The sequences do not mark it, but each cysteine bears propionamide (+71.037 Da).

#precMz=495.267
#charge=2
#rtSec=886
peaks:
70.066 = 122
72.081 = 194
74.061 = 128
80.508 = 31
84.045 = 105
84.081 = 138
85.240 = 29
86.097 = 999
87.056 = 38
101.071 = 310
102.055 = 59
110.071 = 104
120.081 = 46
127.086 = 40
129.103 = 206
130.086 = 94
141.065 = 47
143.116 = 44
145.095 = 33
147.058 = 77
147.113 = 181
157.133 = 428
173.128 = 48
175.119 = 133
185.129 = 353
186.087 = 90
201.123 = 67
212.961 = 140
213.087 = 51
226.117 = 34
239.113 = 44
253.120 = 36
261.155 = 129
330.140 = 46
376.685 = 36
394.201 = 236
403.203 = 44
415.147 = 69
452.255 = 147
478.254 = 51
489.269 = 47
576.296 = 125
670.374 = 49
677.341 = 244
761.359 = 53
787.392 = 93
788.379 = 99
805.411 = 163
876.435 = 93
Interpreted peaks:
147.113,y1
261.155,y2
489.269,y4
576.296,y5
677.341,y6
805.411,y7
403.203,y7²⁺
876.435,y8
185.129,b2
129.103,y1-H2O
130.086,y1-NH3
787.392,y7-H2O
788.379,y7-NH3
394.201,y7-H2O²⁺
157.133,a2
74.061,T immonium
84.045,Q-NH3 immonium
84.081,K-NH3 immonium
86.097,L/I immonium
87.056,N immonium
101.071,Q immonium
Candidates, best first:
1) LAQTSDINK: 99%
Mods: none | Formula: C41H72N12O16 | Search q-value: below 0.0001 | Protein match: Rho GTPase-activating protein 17 (ARHGAP17, F1N458) | Precursor neutral mass: 988.519 Da

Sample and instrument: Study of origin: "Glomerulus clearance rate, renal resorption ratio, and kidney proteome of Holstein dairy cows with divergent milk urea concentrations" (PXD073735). The origin of the sample is Bos taurus. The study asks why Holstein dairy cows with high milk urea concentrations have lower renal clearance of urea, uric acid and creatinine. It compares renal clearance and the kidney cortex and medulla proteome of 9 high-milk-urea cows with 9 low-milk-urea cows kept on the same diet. Recorded for this sample: strain: German Holstein; material: kidney cortex and medulla; medium: total mixed ration, 15% crude protein. Cleavage enzyme: trypsin. Which instrument? Q Exactive HF.